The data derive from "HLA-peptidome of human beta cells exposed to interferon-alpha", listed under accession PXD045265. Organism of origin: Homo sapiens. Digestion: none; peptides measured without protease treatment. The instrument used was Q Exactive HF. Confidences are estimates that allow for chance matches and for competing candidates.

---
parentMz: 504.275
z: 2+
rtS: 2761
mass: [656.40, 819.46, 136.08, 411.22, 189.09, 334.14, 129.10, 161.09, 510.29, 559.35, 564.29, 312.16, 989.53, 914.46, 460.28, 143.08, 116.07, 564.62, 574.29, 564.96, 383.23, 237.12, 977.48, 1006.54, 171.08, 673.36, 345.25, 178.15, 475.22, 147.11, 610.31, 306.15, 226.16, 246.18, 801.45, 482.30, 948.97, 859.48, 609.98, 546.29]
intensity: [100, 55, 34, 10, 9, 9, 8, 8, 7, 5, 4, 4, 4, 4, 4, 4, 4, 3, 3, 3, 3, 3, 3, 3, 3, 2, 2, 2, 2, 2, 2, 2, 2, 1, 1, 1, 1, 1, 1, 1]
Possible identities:
- STYPVDVVK: very strong, 99%
PTMs: none
Theoretical neutral mass: 1006.5335 Da
Explained intensity: 83%
Bonds covered: 7 of 8
Organism: Homo sapiens
Observed mass: 1006.535 Da
Residues the ladder does not order: S1-T2
Assignments:
129.10,y1-H2O
136.08,imm. Y
147.11,y1
161.09,a2
171.08,b2-H2O
189.09,b2
246.18,y2
312.16,int. PVD
334.14,b3-H2O
345.25,y3
411.22,int. PVDV
460.28,y4
475.22,int. YPVD
510.29,int. PVDVV
559.35,y5
656.40,y6
801.45,y7-H2O
819.46,y7